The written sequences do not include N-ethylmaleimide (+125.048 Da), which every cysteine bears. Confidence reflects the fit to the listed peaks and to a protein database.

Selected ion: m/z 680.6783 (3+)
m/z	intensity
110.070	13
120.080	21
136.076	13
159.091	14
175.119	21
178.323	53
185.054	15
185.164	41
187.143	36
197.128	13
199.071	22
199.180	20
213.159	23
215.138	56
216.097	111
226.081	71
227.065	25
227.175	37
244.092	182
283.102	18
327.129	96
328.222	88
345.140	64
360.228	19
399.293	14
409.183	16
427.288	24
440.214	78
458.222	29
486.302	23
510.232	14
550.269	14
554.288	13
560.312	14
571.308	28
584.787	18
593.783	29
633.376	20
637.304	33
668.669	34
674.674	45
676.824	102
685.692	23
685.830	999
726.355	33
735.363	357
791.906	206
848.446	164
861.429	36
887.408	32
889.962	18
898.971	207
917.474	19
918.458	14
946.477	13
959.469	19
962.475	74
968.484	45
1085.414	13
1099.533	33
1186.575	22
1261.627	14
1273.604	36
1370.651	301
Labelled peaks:
* 110.070 = imm H
* 120.080 = imm F
* 175.119 = y1
* 185.164 = int LV-CO
* 187.143 = int TL-CO
* 197.128 = int VP
* 199.180 = int LL-CO
* 213.159 = int LV
* 215.138 = int TL
* 216.097 = a2
* 226.081 = b2-H2O
* 227.065 = b2-NH3
* 227.175 = int LL
* 244.092 = b2
* 327.129 = b3-H2O
* 328.222 = int TLL
* 345.140 = b3
* 409.183 = int PSSH
* 427.288 = int TLLV
* 440.214 = b4-H2O
* 458.222 = b4
* 486.302 = y4
* 510.232 = int PSSHT
* 550.269 = y8 2+
* 571.308 = b5
* 584.787 = y9-H2O 2+
* 593.783 = y9 2+
* 633.376 = y5
* 637.304 = y10 2+
* 674.674 = prec-H2O 3+
* 676.824 = y11-H2O 2+
* 685.830 = y11 2+
* 726.355 = y12-H2O 2+
* 735.363 = y12 2+
* 791.906 = y13 2+
* 848.446 = y14 2+
* 861.429 = y6
* 889.962 = y15-H2O 2+
* 898.971 = y15 2+
* 962.475 = y7
* 1099.533 = y8
* 1186.575 = y9
* 1273.604 = y10
* 1370.651 = y11
Candidates, best first:
* NETLLVPSSHTCFPTLR	0.99
Elemental formula: C90H142N24O28S; Calculated mass: 2039.0146 Da; Precursor error: -0.8 ppm; Share of listed intensity explained: 90%; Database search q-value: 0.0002

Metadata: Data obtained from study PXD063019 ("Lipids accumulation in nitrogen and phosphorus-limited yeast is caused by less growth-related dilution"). Organisms in this study: Yarrowia lipolytica and Rhodotorula toruloides. The sample: strain: IFO0880; material: cells; method: label-free data-dependent acquisition, Orbitrap Fusion Lumos. Digestion enzyme: trypsin. Fragmentation by HCD.